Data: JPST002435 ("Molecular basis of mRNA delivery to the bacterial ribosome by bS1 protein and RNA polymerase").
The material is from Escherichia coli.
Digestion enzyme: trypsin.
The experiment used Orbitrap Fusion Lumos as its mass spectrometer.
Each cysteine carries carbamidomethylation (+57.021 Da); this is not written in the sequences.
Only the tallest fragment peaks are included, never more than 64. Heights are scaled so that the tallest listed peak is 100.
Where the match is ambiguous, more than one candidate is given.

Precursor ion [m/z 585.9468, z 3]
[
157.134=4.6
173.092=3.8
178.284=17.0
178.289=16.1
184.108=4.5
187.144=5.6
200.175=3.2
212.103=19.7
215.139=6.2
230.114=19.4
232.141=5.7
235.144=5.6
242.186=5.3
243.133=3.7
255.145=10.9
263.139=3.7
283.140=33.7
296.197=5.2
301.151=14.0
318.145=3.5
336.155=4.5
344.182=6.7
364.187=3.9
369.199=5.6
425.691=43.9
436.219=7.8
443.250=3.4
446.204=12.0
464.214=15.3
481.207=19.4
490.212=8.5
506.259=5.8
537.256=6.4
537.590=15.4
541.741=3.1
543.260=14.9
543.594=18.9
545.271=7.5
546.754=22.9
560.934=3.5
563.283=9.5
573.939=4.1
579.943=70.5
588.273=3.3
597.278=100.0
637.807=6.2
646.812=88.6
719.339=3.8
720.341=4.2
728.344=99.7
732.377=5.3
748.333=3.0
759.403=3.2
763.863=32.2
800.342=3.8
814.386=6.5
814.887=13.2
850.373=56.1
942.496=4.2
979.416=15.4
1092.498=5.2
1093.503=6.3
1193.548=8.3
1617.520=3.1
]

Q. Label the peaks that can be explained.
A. 232.141 = y2 +GR; 369.199 = y3 +H; 506.259 = y4 +H; 850.373 = y7 +PCS; 425.691 = y7++; 979.416 = y8 +E; 490.212 = y8++; 1092.498 = y9 +L; 546.754 = y9++; 1193.548 = y10 +T; 597.278 = y10++; 646.812 = y11++ +V; 728.344 = y12++ +Y; 763.863 = y13++ +A; 814.386 = y14++ +T; 543.260 = y14+++; 230.114 = b3 +GAT; 301.151 = b4 +A; 464.214 = b5 +Y; 563.283 = b6 +V; 481.207 = y8-H2O++; 588.273 = y10-H2O++; 637.807 = y11-H2O++; 719.339 = y12-H2O++; 212.103 = b3-H2O; 283.140 = b4-H2O; 446.204 = b5-H2O; 545.271 = b6-H2O; 759.403 = b8-H2O; 436.219 = a5; 579.943 = prec-H2O+++; 173.092 = internal AT; 187.144 = internal TL-CO; 215.139 = internal TL; 235.144 = internal YV-CO; 243.133 = internal LE; 263.139 = internal YV; 318.145 = internal TAY-H2O; 336.155 = internal TAY; 344.182 = internal TLE; 364.187 = internal YVT; 443.250 = internal VTLE; 543.594 = y14+++ isotope; 1093.503 = y9 isotope

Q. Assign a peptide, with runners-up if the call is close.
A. {"GATAYVTLEPCSHHGR": "99%"}